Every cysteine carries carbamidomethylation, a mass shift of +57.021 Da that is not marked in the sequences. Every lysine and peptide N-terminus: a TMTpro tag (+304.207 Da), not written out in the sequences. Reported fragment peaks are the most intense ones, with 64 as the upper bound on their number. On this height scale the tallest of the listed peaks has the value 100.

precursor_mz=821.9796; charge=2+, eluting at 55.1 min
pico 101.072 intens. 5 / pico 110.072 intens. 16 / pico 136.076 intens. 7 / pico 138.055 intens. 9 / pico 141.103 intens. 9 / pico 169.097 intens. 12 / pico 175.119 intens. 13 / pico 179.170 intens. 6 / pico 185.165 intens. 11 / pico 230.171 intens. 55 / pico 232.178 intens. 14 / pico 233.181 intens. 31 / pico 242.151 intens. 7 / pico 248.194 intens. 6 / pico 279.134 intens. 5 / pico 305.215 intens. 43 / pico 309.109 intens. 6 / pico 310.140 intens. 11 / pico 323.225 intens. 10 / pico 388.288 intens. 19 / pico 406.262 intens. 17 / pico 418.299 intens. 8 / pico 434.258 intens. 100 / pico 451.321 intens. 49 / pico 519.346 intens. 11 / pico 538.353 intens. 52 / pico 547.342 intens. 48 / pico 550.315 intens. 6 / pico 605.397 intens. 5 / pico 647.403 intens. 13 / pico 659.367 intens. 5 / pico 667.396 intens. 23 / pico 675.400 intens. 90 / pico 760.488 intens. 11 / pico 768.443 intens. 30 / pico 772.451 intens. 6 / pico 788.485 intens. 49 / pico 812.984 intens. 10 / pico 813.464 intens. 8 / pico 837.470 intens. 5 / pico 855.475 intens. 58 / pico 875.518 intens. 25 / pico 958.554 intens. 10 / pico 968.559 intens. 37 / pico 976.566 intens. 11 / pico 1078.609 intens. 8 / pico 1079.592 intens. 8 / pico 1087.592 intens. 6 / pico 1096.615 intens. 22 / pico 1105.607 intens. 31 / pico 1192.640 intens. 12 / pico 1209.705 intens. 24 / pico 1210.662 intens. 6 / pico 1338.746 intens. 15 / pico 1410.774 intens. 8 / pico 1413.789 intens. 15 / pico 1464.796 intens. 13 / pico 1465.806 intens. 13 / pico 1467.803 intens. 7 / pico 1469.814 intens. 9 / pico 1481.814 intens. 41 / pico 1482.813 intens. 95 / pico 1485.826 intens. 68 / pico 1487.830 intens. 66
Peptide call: ELQLSTESK (almost certain)
PTMs: only the fixed ones; Molecular formula: C59[13C]14H125N13[15N]4O24; Calculated mass: 1641.9434 Da; Mass error: +0.7 ppm; Matched intensity: 56%; Bond coverage: 8 of 8; Source protein: Progesterone-induced-blocking factor 1 (PIBF1, Q8WXW3); Residues: 444-452; Residues whose order the peaks leave open: none
What each peak is: 451.321 y1 | 538.353 y2 | 667.396 y3 | 768.443 y4 | 855.475 y5 | 968.559 y6 | 1096.615 y7 | 1209.705 y8 | 434.258 b1 | 547.342 b2 | 675.400 b3 | 788.485 b4 | 875.518 b5 | 976.566 b6 | 1105.607 b7 | 1192.640 b8 | 837.470 y5-H2O | 1078.609 y7-H2O | 1079.592 y7-NH3 | 958.554 b6-H2O | 1087.592 b7-H2O | 406.262 a1 | 519.346 a2 | 647.403 a3 | 760.488 a4 | 813.464 precursor-NH3 2+ | 242.151 LQ internal | 101.072 imm Q | 305.215 intact tag

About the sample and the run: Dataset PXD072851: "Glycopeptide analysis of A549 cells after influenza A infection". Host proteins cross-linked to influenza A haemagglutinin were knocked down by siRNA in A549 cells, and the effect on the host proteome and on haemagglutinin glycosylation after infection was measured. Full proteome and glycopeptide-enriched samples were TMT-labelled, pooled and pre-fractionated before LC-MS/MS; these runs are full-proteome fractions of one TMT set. Sample details: organism: Homo sapiens; influenza A virus; strain: A549; material: cells; fraction: F13. Peptides were generated by digestion with trypsin. The fragmentation method was HCD.